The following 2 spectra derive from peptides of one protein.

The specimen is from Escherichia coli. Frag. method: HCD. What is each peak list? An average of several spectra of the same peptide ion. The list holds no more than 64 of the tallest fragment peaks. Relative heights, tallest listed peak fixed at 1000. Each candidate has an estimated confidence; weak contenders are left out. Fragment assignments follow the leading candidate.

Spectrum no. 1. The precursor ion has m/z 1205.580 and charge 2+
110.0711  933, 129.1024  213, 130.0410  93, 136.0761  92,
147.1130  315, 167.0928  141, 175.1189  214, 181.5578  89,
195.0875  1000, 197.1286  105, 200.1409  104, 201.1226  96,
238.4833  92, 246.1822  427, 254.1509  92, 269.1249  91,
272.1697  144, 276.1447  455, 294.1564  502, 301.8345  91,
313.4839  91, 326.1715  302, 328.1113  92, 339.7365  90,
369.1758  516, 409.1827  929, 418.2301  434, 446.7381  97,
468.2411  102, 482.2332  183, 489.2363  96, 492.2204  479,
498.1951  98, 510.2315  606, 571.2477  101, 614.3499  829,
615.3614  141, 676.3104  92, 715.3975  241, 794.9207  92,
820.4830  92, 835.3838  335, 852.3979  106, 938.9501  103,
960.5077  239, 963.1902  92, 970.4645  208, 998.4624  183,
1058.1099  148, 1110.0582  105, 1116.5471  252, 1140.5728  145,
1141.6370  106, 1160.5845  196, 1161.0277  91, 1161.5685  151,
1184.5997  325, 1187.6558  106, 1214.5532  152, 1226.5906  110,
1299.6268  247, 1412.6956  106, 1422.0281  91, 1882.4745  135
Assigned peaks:
m/z 110.0711: Imm-H
m/z 129.1024: y1-18
m/z 136.0761: Imm-Y
m/z 147.1130: y1
m/z 167.0928: a2
m/z 195.0875: b2
m/z 197.1286: int(PV)
m/z 246.1822: y2
m/z 254.1509: int(PVG)
m/z 276.1447: b3-18
m/z 294.1564: b3
m/z 326.1715: int(PID)
m/z 369.1758: int(PVGD)
m/z 409.1827: b4
m/z 418.2301: y4
m/z 468.2411: int(PVGDV)
m/z 482.2332: a5
m/z 489.2363: int(PIDY)
m/z 492.2204: b5-18
m/z 510.2315: b5
m/z 614.3499: y6
m/z 615.3614: y6 M+1
m/z 715.3975: y7
m/z 835.3838: b8
m/z 960.5077: y10
m/z 970.4645: a9
m/z 998.4624: b9
m/z 1184.5997: y12
m/z 1226.5906: b11
m/z 1299.6268: y13
m/z 1412.6956: y14
Suggested sequence: HGVDTPIDYLN[Deamidated]SHGTSTPVGDVK
Certainty: high, 99%
Runners-up: n/a

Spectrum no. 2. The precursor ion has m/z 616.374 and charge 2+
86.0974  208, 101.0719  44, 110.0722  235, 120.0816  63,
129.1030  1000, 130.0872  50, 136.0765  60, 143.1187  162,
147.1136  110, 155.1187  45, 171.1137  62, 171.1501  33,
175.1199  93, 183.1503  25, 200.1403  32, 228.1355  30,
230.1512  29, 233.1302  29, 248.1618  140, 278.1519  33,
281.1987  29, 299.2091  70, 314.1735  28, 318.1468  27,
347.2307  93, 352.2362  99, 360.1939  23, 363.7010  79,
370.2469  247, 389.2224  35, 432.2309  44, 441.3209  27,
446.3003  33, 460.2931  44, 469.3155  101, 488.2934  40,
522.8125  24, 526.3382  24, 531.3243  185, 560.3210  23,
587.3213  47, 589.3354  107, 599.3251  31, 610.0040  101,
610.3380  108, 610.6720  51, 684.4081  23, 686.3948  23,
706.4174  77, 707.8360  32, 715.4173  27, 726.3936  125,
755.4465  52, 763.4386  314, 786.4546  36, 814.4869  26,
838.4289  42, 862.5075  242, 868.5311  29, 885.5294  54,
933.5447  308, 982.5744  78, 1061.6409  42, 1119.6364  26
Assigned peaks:
m/z 86.0974: Imm-L/I
m/z 129.1030: y1-18
m/z 130.0872: y1-17
m/z 136.0765: Imm-Y
m/z 143.1187: a2
m/z 147.1136: y1
m/z 171.1137: b2
m/z 200.1403: int(KA)
m/z 228.1355: int(AVG)
m/z 230.1512: y2-18
m/z 248.1618: y2
m/z 281.1987: b3-18
m/z 299.2091: b3
m/z 318.1468: int(GPY)
m/z 347.2307: y3
m/z 352.2362: b4-18
m/z 360.1939: int(PYV)
m/z 370.2469: b4
m/z 441.3209: a5
m/z 446.3003: y4
m/z 469.3155: b5
m/z 522.8125: y10-17^2+
m/z 526.3382: b6
m/z 531.3243: y10^2+
m/z 706.4174: y6
m/z 763.4386: y7
m/z 786.4546: b8
m/z 862.5075: y8
m/z 885.5294: b9
m/z 933.5447: y9
m/z 1061.6409: y10
Suggested sequence: GLKAVGPYVVTK
Certainty: high, 99%
Runners-up: n/a

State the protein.
3-oxoacyl-[acyl-carrier-protein] synthase 1 (fabB, P0A953).

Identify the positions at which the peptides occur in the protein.
GLKAVGPYVVTK (125-136), HGVDTPIDYLNSHGTSTPVGDVK (286-308).

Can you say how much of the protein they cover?
9% coverage, from 35 of 406 residues.